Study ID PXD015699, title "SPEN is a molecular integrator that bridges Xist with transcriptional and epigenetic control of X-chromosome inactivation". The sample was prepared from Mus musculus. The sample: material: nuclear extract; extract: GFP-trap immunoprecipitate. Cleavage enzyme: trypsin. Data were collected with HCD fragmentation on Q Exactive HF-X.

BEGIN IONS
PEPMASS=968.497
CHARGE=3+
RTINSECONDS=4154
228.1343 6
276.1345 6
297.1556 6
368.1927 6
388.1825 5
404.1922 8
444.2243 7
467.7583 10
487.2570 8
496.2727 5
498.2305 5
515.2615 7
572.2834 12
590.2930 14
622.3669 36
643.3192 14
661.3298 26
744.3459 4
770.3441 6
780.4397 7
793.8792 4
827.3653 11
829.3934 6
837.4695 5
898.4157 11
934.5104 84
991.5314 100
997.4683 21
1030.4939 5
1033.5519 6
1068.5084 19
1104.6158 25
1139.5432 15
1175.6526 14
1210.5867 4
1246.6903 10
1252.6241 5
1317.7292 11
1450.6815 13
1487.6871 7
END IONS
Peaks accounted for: {"228.1343": "int(AGV)", "276.1345": "b3", "404.1922": "b4", "467.7583": "y10++", "496.2727": "y11++", "572.2834": "b6-H2O", "590.2930": "b6", "622.3669": "y6", "643.3192": "b7-H2O", "661.3298": "b7", "780.4397": "y8", "934.5104": "y10", "991.5314": "y11", "1030.4939": "b12", "1104.6158": "y12", "1175.6526": "y13", "1246.6903": "y14", "1317.7292": "y15", "1487.6871": "b19"}
Best candidate: AGFQSVAPSGGAGASGGAGVAAALGPGGTPGPPVR (probable)
Molecular formula: C125H199N39O41; Explained intensity: 70%; Bond coverage: 14 of 34; Protein match: SWI/SNF-related matrix-associated actin-dependent regulator of chromatin subfamily D member 1 (Smarcd1, Q61466)